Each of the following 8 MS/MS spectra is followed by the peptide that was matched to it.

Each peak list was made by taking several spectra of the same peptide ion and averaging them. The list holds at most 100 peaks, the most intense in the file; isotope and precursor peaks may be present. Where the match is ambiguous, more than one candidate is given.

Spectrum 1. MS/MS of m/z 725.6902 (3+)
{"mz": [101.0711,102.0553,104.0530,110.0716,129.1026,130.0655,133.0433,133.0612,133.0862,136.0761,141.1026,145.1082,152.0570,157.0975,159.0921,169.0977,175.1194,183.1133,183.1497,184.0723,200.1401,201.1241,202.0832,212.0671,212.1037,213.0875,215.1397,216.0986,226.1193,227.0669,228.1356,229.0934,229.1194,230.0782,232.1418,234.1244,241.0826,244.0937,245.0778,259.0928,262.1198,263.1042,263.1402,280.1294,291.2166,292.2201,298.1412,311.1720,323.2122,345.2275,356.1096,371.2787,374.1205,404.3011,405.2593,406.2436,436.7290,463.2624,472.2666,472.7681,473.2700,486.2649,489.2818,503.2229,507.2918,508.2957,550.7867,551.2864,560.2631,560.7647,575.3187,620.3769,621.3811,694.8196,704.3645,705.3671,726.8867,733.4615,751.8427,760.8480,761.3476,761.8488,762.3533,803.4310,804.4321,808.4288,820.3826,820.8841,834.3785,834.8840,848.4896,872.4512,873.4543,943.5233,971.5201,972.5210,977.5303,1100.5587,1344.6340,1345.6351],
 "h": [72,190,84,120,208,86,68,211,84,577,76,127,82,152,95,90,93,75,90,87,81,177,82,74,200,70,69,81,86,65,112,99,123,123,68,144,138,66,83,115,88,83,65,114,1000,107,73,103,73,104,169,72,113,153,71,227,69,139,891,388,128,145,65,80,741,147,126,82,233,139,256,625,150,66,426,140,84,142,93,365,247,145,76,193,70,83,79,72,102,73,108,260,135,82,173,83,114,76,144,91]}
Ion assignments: 291.2166 y1 | 507.2918 y3 | 620.3769 y4 | 704.3645 b5 | 872.4512 b7-H3PO4 | 575.3187 b4 | 406.2436 y2 | 803.4310 b6 | 102.0553 imm. E | 971.5201 b8-H3PO4 | 356.1096 EED-H2O internal | 621.3811 y4 iso1 | 508.2957 y3 iso1 | 1344.6340 b11-H3PO4 | 733.4615 y5 | 705.3671 b5 iso1 | 873.4543 b7-H3PO4 iso1 | 145.1082 tag ion | 977.5303 y7 | 374.1205 EED internal | 848.4896 y6 | 292.2201 y1 iso1 | 345.2275 b2 | 1345.6351 b11-H3PO4 iso1 | 972.5210 b8-H3PO4 iso1 | 1100.5587 b9-H3PO4 | 804.4321 b6 iso1 | 232.1418 b1 | 489.2818 y3-H2O
Rank 1: (itraq4)-SITEEVS(ph)VEEDIITDK(itraq4) (near certain, 99%)
Modifications: an iTRAQ 4-plex tag on the N-terminus, phosphorylation on S7 and an iTRAQ 4-plex tag on K16; Molecular formula: C84[13C]6H152N19[15N]2O38P; Order taken from the database: T3-E4, S7-E9

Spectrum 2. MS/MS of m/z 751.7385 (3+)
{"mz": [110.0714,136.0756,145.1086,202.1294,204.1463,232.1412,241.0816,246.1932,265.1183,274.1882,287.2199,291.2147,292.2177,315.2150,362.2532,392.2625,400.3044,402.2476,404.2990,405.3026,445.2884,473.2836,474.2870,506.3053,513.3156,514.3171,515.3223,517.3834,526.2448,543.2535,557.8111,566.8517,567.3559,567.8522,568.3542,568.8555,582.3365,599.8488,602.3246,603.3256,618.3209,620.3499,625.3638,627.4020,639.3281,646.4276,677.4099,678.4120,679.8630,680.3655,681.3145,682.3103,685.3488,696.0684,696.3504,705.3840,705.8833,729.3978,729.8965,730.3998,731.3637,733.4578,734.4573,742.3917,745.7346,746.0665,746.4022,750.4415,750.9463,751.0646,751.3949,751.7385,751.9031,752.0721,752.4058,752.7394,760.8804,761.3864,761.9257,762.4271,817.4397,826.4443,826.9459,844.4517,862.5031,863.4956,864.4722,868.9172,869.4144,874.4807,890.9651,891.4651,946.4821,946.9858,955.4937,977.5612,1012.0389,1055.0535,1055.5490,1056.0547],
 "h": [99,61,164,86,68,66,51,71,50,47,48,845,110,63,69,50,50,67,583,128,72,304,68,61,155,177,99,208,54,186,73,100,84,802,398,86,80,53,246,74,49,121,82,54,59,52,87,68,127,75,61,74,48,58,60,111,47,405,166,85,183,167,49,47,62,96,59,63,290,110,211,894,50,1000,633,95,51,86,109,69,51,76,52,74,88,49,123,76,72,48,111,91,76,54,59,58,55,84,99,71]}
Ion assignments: 752.0721 precursor^3 iso1 | 751.7385 precursor^3 | 291.2147 y1 | 567.8522 y7^2 | 752.4058 precursor^3 iso2 | 404.2990 y2 | 568.3542 y7^2 iso1 | 473.2836 b3 | 602.3246 b4 | 517.3834 y3 | 731.3637 b5 | 733.4578 y5 | 145.1086 tag ion | 405.3026 y2 iso1 | 705.3840 y9^2 | 890.9651 y12^2 | 292.2177 y1 iso1 | 761.9257 y10^2 | 746.0665 precursor-NH3^3 | 752.7394 precursor^3 iso3 | 891.4651 y12^2 iso1 | 862.5031 y6 | 568.8555 y7^2 iso2 | 761.3864 b10^2 iso1 | 625.3638 y8^2 | 826.4443 y11^2 | 868.9172 b12^2 | 946.4821 y13-NH3^2 | 603.3256 b4 iso1 | 844.4517 b6 | 869.4144 b12^2 iso1 | 445.2884 a3 | 762.4271 y10^2 iso1 | 474.2870 b3 iso1 | 204.1463 a1 | 402.2476 K(itraq4)E internal | 232.1412 b1 | 745.7346 precursor-H2O^3 | 696.3504 b9^2 | 746.4022 precursor-NH3^3 iso1 | 946.9858 y13-NH3^2 iso1 | 646.4276 y4 | 826.9459 y11^2 iso1 | 760.8804 b10^2 | 817.4397 y11-H2O^2 | 618.3209 K(itraq4)ESE internal | 734.4573 y5 iso1 | 863.4956 y6 iso1 | 274.1882 y1-NH3 | 705.8833 y9^2 iso1
Rank 1: (itraq4)-SLQEELC(cam)DK(itraq4)ESEILK(itraq4) (near certain, 99%)
Modifications: an iTRAQ 4-plex tag on the N-terminus, carbamidomethylation on C7, an iTRAQ 4-plex tag on K9 and an iTRAQ 4-plex tag on K15; Molecular formula: C88[13C]9H165N22[15N]3O33S; Protein's organism: Plasmodium falciparum; Order taken from the database: L2-Q3

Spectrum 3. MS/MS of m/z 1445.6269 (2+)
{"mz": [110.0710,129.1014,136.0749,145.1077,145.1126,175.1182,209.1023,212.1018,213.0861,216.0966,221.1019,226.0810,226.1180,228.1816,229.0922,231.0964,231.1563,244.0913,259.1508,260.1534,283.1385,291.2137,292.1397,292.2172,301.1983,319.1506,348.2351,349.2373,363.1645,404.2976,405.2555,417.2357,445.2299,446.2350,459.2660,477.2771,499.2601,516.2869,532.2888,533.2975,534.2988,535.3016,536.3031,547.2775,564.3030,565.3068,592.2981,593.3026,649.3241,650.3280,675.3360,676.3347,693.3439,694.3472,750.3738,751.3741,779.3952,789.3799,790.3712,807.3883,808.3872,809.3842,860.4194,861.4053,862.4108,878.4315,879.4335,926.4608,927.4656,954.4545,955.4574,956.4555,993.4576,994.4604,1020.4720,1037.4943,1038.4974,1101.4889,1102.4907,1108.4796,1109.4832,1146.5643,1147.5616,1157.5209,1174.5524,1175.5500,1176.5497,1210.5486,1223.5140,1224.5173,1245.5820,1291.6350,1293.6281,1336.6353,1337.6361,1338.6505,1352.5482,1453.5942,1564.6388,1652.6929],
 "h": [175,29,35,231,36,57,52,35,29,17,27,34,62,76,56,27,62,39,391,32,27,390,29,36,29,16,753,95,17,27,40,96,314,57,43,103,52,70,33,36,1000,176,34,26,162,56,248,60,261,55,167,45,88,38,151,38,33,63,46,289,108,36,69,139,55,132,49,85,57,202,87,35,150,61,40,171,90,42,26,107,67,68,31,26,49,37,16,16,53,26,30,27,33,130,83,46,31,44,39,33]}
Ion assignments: 534.2988 y4 | 348.2351 y2 | 259.1508 b1 | 291.2137 y1 | 445.2299 b2 | 807.3883 b5 | 649.3241 y5 | 592.2981 b3 | 145.1077 tag ion | 954.4545 b6 | 535.3016 y4 iso1 | 110.0710 imm. H | 1037.4943 b7-CH4SO | 675.3360 b4-H2O | 564.3030 a3 | 750.3738 y6 | 993.4576 y8 | 861.4053 y7-NH3 | 878.4315 y7 | 808.3872 b5 iso1 | 1108.4796 y9 | 477.2771 y3 | 417.2357 a2 | 349.2373 y2 iso1 | 1038.4974 b7-CH4SO iso1 | 693.3439 b4 | 955.4574 b6 iso1 | 926.4608 a6 | 516.2869 y4-H2O | 860.4194 y7-H2O | 1109.4832 y9 iso1 | 789.3799 b5-H2O | 231.1563 a1 | 994.4604 y8 iso1 | 593.3026 b3 iso1 | 446.2350 b2 iso1 | 927.4656 a6 iso1 | 565.3068 a3 iso1 | 862.4108 y7-NH3 iso1 | 650.3280 y5 iso1 | 1223.5140 y10 | 209.1023 HA internal | 879.4335 y7 iso1 | 1174.5524 b8-CH4SO | 790.3712 b5-H2O iso1 | 676.3347 b4-H2O iso1 | 1453.5942 y12 | 459.2660 y3-H2O | 1101.4889 b7 | 1564.6388 y13-NH3 | 244.0913 DQ internal | 751.3741 y6 iso1 | 694.3472 b4 iso1 | 1175.5500 b8-CH4SO iso1 | 809.3842 b5 iso2 | 292.2172 y1 iso1 | 956.4555 b6 iso2 | 536.3031 y4 iso2 | 1652.6929 y14 | 779.3952 a5 | 260.1534 b1 iso1 | 1352.5482 y11 | 1245.5820 b9-CH4SO | 213.0861 TE-H2O internal | 231.0964 TE internal | 1224.5173 y10 iso1 | 1102.4907 b7 iso1 | 216.0966 TN internal | 363.1645 FTN internal | 1176.5497 b8-CH4SO iso2
Rank 1: (itraq4)-NWFTNFM(ox)HAQTEDDDQTDGEGK(itraq4) (near certain, 99%)
Modifications: an iTRAQ 4-plex tag on the N-terminus, oxidation on M7 and an iTRAQ 4-plex tag on K22; Molecular formula: C117[13C]6H176N32[15N]2O45S; Order taken from the database: A9-Q10

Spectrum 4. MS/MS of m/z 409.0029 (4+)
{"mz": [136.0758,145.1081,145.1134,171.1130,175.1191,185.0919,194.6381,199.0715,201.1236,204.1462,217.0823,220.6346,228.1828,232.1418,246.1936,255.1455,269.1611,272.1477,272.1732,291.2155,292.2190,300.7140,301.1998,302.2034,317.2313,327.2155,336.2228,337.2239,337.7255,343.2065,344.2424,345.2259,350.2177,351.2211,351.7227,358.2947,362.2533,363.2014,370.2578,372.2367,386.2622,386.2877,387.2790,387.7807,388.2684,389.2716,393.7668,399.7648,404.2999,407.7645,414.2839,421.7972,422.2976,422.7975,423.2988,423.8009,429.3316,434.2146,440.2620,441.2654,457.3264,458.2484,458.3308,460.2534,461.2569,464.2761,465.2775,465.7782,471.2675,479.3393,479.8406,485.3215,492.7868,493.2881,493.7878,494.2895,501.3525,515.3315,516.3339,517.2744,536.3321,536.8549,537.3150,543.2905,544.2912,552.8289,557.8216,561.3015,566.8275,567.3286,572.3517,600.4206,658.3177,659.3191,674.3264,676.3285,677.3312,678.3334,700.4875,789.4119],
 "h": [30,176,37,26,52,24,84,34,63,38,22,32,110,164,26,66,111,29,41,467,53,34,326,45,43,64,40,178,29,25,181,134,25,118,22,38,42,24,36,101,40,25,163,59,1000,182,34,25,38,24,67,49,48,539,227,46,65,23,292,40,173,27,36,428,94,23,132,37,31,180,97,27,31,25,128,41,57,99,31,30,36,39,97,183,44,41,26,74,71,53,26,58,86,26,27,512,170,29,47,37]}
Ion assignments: 388.2684 y2 | 422.7975 y5^2 | 676.3285 b5 | 291.2155 y1 | 460.2534 b3 | 423.2988 y5^2 iso1 | 543.2905 b4-H2O | 389.2716 y2 iso1 | 344.2424 AK(itraq4) internal | 479.3393 y6^2 | 145.1081 tag ion | 457.3264 IAK(itraq4) internal | 677.3312 b5 iso1 | 232.1418 b1 | 387.2790 y4^2 | 345.2259 b2 | 351.2211 y10^4 | 479.8406 y6^2 iso1 | 461.2569 b3 iso1 | 658.3177 b5-H2O | 194.6381 y2^2 | 561.3015 b4 | 566.8275 b8^2 | 414.2839 y5-NH3^2 | 327.2155 b2-H2O | 387.7807 y4^2 iso1 | 501.3525 y3 | 567.3286 b8^2 iso1 | 292.2190 y1 iso1 | 423.8009 y5^2 iso2 | 544.2912 b4-H2O iso1 | 317.2313 a2 | 536.8549 y7^2 | 358.2947 K(itraq4)I-CO internal | 204.1462 a1 | 789.4119 b6 | 458.3308 IAK(itraq4) internal iso1 | 370.2578 y2-H2O | 199.0715 DT-H2O internal | 678.3334 b5 iso2 | 572.3517 DIAK(itraq4) internal | 557.8216 b8-H2O^2 | 659.3191 b5-H2O iso1 | 386.2877 K(itraq4)I internal | 217.0823 DT internal
Rank 1: (itraq4)-SIDTDIAK(itraq4)IPK(itraq4) (near certain, 99%)
Modifications: an iTRAQ 4-plex tag on the N-terminus, an iTRAQ 4-plex tag on K8 and an iTRAQ 4-plex tag on K11; Molecular formula: C65[13C]9H129N16[15N]3O21; Order taken from the database: none

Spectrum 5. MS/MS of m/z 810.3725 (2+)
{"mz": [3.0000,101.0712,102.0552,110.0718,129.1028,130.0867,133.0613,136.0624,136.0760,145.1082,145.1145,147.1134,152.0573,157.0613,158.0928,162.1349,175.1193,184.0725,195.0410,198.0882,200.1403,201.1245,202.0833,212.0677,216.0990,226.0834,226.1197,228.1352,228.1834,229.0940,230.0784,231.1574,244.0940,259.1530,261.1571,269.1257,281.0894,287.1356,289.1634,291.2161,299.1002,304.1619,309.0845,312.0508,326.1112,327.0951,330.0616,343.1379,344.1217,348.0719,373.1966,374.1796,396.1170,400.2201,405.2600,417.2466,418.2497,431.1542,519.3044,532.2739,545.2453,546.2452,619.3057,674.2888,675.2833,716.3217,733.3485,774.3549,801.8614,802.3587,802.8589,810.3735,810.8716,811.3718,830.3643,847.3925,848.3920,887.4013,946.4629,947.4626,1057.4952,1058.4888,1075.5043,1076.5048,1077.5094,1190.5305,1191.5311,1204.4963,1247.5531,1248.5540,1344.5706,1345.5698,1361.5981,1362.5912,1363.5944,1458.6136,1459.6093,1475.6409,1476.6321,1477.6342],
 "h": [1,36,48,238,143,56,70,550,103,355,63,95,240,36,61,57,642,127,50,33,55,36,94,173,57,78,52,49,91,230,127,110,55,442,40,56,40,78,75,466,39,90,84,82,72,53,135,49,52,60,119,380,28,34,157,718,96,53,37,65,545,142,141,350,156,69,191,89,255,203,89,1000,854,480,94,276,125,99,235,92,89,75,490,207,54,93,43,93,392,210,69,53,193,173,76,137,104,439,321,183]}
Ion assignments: 810.3735 precursor^2 | 810.8716 precursor^2 iso1 | 417.2466 y3 | 175.1193 y1 | 545.2453 b4 | 1075.5043 y9 | 811.3718 precursor^2 iso2 | 259.1530 b1 | 1247.5531 y11 | 145.1082 tag ion | 674.2888 b5 | 847.3925 y7 | 801.8614 precursor-NH3^2 | 946.4629 y8 | 229.0940 NN internal | 1248.5540 y11 iso1 | 1076.5048 y9 iso1 | 802.3587 precursor-NH3^2 iso1 | 1361.5981 y12 | 733.3485 y6 | 1362.5912 y12 iso1 | 675.2833 b5 iso1 | 546.2452 b4 iso1 | 619.3057 y5 | 184.0725 NS-H2O internal | 848.3920 y7 iso1 | 373.1966 b2 | 231.1574 a1 | 887.4013 b7 | 418.2497 y3 iso1 | 830.3643 y7-NH3 | 202.0833 NS internal | 1190.5305 y10 | 947.4626 y8 iso1 | 304.1619 y2 | 802.8589 precursor-NH3^2 iso2 | 1057.4952 y9-H2O | 287.1356 y2-NH3 | 1363.5944 y12 iso2 | 1058.4888 y9-H2O iso1 | 1344.5706 y12-NH3 | 716.3217 y6-NH3 | 532.2739 y4 | 158.0928 y1-NH3 | 1077.5094 y9 iso2 | 1345.5698 y12-NH3 iso1 | 431.1542 NNSD internal | 102.0552 imm. E | 1191.5311 y10 iso1 | 400.2201 y3-NH3
Rank 1: (itraq4)-NNGDEVNNSDIER (near certain, 99%)
Modifications: an iTRAQ 4-plex tag on the N-terminus; Molecular formula: C60[13C]3H102N21[15N]O28; Order taken from the database: none

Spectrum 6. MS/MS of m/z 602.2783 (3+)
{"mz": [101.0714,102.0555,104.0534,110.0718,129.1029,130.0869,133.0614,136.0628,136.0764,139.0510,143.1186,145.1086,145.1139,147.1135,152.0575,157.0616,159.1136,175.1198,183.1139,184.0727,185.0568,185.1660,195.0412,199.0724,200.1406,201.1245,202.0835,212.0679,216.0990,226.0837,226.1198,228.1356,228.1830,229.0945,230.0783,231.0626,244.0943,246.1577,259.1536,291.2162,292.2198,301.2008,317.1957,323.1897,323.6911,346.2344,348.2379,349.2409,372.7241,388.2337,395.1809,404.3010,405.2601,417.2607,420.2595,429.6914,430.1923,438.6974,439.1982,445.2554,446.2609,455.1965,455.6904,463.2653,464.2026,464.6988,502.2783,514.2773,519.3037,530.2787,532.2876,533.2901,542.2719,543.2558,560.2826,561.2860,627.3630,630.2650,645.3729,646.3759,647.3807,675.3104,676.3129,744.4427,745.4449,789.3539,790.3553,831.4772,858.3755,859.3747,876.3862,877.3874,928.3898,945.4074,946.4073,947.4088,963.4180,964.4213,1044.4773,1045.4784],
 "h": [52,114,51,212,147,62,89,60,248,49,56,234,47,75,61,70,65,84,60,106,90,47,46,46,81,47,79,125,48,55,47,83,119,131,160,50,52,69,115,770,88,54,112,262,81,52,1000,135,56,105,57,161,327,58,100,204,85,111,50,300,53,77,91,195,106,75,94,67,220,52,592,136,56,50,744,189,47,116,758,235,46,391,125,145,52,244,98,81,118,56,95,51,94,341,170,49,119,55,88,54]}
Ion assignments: 348.2379 y2 | 291.2162 y1 | 645.3729 y5-H3PO4 | 560.2826 b4 | 532.2876 y4-H3PO4 | 675.3104 b5 | 945.4074 b8-H2O | 445.2554 b3 | 323.1897 y5-H3PO4^2 | 789.3539 b6 | 646.3759 y5-H3PO4 iso1 | 145.1086 tag ion | 463.2653 y3 | 561.2860 b4 iso1 | 946.4073 b8-H2O iso1 | 230.0783 DN internal | 744.4427 y6-H3PO4 | 533.2901 y4-H3PO4 iso1 | 349.2409 y2 iso1 | 676.3129 b5 iso1 | 963.4180 b8 | 858.3755 b7-H2O | 630.2650 y4 | 317.1957 b2 | 184.0727 NS-H2O internal | 790.3553 b6 iso1 | 876.3862 b7 | 292.2198 y1 iso1 | 1044.4773 b9-H2O | 323.6911 y5-H3PO4^2 iso1 | 831.4772 y7-H3PO4 | 202.0835 NS internal | 246.1577 b1 | 417.2607 a3 | 859.3747 b7-H2O iso1 | 372.7241 y6-H3PO4^2 | 542.2719 b4-H2O | 964.4213 b8 iso1 | 1045.4784 b9-H2O iso1 | 446.2609 b3 iso1 | 244.0943 QD internal | 101.0714 imm. Q | 745.4449 y6-H3PO4 iso1 | 877.3874 b7 iso1 | 543.2558 b4-NH3 | 231.0626 DD internal | 947.4088 b8-H2O iso2 | 216.0990 QD-CO internal | 647.3807 y5-H3PO4 iso2
Rank 1: (itraq4)-TAQDDNSSVLS(ph)DGK(itraq4) (near certain, 99%)
Modifications: an iTRAQ 4-plex tag on the N-terminus, phosphorylation on S11 and an iTRAQ 4-plex tag on K14; Molecular formula: C64[13C]6H118N19[15N]2O32P; Order taken from the database: V9-L10

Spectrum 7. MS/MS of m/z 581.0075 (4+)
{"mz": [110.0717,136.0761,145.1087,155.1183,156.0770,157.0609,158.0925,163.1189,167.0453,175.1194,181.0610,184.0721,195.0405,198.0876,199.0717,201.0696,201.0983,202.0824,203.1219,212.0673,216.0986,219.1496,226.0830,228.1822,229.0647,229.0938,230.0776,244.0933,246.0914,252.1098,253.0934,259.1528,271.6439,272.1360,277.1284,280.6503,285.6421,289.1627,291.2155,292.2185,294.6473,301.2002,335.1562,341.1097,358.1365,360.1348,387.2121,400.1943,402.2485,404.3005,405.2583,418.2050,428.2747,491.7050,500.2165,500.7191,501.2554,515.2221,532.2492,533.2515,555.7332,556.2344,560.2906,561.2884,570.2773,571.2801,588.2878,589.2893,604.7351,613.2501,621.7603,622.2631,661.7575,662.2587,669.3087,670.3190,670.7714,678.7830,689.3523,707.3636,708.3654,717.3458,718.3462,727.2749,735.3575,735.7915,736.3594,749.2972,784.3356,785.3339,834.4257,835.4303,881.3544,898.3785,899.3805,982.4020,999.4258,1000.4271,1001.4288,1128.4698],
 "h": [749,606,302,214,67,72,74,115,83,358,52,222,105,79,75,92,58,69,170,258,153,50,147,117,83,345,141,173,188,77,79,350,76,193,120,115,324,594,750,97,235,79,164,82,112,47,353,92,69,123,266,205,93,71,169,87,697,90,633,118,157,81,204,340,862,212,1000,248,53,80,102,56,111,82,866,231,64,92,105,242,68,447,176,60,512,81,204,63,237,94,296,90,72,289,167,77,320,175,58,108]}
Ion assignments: 588.2878 b4 | 669.3087 y5 | 570.2773 b4-H2O | 110.0717 imm. H | 501.2554 b3 | 532.2492 y4 | 289.1627 y2 | 735.3575 b5 | 717.3458 b5-H2O | 175.1194 y1 | 387.2121 b2 | 259.1528 b1 | 229.0938 NN internal | 999.4258 y8 | 145.1087 tag ion | 834.4257 b6 | 898.3785 y7 | 589.2893 b4 iso1 | 707.3636 a5 | 784.3356 y6 | 670.3190 y5 iso1 | 184.0721 NS-H2O internal | 571.2801 b4-H2O iso1 | 418.2050 y3 | 736.3594 b5 iso1 | 560.2906 a4 | 272.1360 y2-NH3 | 246.0914 MN internal | 718.3462 b5-H2O iso1 | 1000.4271 y8 iso1 | 244.0933 NE internal | 500.2165 y8^2 | 899.3805 y7 iso1 | 335.1562 y5^2 | 555.7332 y9-H2O^2 | 216.0986 TN internal | 226.0830 NE-H2O internal | 230.0776 ND internal | 533.2515 y4 iso1 | 358.1365 NNE internal | 1128.4698 y9 | 621.7603 y10^2 | 785.3339 y6 iso1 | 678.7830 y11^2 | 400.1943 y3-H2O | 515.2221 y4-NH3 | 835.4303 b6 iso1 | 500.7191 y8^2 iso1 | 556.2344 y9-H2O^2 iso1 | 735.7915 y12-NH3^2 | 613.2501 y10-NH3^2 | 253.0934 DH internal | 198.0876 TN-H2O internal | 982.4020 y8-NH3 | 252.1098 HN internal | 158.0925 y1-NH3 | 881.3544 y7-NH3 | 491.7050 y8-NH3^2 | 202.0824 NS internal | 708.3654 a5 iso1 | 201.0983 NN-CO internal | 1001.4288 y8 iso2 | 622.2631 y10^2 iso1 | 360.1348 MNN internal
Rank 1: (itraq4)-NQNSFVMNNETNDHNENR (near certain, 99%)
Modifications: an iTRAQ 4-plex tag on the N-terminus; Molecular formula: C89[13C]3H141N32[15N]O36S; Order taken from the database: none

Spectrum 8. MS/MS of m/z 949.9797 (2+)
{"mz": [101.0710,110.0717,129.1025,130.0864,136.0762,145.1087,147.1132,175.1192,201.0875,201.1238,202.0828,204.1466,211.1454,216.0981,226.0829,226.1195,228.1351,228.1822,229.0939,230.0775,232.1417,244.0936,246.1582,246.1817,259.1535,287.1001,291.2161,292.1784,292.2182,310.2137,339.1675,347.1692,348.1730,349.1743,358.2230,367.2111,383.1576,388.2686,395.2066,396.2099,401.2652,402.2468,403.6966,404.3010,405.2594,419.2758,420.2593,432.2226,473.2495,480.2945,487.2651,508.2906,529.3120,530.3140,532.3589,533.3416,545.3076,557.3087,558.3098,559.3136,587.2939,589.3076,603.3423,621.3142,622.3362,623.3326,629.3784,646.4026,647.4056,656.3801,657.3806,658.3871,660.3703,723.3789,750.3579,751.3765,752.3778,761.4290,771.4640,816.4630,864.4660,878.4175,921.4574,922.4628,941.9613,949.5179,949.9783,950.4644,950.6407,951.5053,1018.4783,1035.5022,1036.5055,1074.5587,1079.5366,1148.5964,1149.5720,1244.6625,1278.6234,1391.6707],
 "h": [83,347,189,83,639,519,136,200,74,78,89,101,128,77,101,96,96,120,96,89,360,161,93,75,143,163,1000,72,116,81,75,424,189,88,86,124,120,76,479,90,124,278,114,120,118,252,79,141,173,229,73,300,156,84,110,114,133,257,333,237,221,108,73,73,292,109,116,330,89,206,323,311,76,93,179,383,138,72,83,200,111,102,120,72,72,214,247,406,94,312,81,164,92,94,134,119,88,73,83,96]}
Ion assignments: 291.2161 y1 | 136.0762 imm. Y | 145.1087 tag ion | 395.2066 b2 | 950.4644 precursor^2 iso1 | 751.3765 b5 | 232.1417 b1 | 646.4026 y4 | 508.2906 b3 | 622.3362 b4 | 402.2468 y2-NH3 | 419.2758 y2 | 949.9783 precursor^2 | 480.2945 a3 | 1035.5022 y7 | 752.3778 b5 iso1 | 401.2652 y2-H2O | 367.2111 a2 | 921.4574 y6 | 1148.5964 y8 | 629.3784 y4-NH3 | 292.2182 y1 iso1 | 864.4660 b6 | 532.3589 y3 | 623.3326 b4 iso1 | 204.1466 a1 | 1391.6707 y10 | 723.3789 a5 | 1036.5055 y7 iso1 | 396.2099 b2 iso1 | 647.4056 y4 iso1 | 101.0710 imm. Q | 1018.4783 y7-NH3 | 922.4628 y6 iso1 | 761.4290 y5
Rank 1: (itraq4)-SYINELNC(cam)DNIQK(itraq4) (near certain, 99%)
Modifications: an iTRAQ 4-plex tag on the N-terminus, carbamidomethylation on C8 and an iTRAQ 4-plex tag on K13; Molecular formula: C75[13C]6H131N21[15N]2O27S; Order taken from the database: none

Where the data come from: Organism of origin: Plasmodium falciparum. Fragment ions were generated by HCD.